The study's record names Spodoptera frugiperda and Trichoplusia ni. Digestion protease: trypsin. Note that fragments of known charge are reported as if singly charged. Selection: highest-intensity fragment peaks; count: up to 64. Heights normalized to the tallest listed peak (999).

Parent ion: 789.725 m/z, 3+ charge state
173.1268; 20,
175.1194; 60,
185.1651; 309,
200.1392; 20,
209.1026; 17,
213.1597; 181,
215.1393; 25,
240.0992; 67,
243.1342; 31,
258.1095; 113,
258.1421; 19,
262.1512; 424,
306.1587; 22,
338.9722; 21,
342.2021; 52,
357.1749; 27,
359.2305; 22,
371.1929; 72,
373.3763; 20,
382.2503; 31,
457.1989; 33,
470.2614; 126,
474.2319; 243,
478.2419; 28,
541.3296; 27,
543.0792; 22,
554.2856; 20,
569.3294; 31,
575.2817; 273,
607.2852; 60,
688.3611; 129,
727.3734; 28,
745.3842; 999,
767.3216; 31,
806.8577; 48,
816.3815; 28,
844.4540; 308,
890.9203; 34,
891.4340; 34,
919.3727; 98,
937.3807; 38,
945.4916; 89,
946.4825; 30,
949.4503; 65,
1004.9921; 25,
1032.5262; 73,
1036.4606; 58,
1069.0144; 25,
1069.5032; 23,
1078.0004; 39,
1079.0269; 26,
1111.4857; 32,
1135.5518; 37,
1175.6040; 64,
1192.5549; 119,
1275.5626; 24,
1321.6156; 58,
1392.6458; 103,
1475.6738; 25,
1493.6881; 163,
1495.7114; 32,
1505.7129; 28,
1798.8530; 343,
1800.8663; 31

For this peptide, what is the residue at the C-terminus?
R = arginine.

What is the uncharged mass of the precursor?
M = (m/z − 1.00728) × 3 = 2366.153 Da.

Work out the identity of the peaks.
175.12 y1+ +R | 262.15 y2+ +S | 474.23 y4+ +PD | 575.28 y5+ +T | 688.36 y6+ +L | 745.38 y7+ +G | 844.45 y8+ +V | 945.49 y9+ +T | 1032.53 y10+ +S | 1192.55 y11+ +C[Carbamidomethyl] | 1321.62 y12+ +E | 1392.65 y13+ +A | 1493.69 y14+ +T | 1798.85 y17+ +PAH | 949.45 y18++ +V | 1078.00 y20++ +EQ | 213.16 b2+ +VL | 342.20 b3+ +E | 470.26 b4+ +Q | 569.33 b5+ +V | 1175.60 b11+ | 457.20 y4-NH3+ | 727.37 y7-H2O+ | 1475.67 y14-H2O+ | 890.92 y17-H2O++ | 1069.01 y20-H2O++ | 1069.50 y20-NH3++ | 1505.71 b14-H2O+ | 185.17 a2+ | 209.10 internal-AH | 215.14 internal-LT | 240.10 internal-EQ-H2O | 243.13 internal-LE | 258.11 internal-EQ | 306.16 internal-PAH | 357.17 internal-EQV | 371.19 internal-LEQ | 478.24 internal-PAHTA | 607.29 internal-PAHTAE

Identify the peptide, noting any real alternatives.
VLEQVPAHTAEC[Carbamidomethyl]STVGLTPDSR
Confidence in the match: firm
Other possibilities: -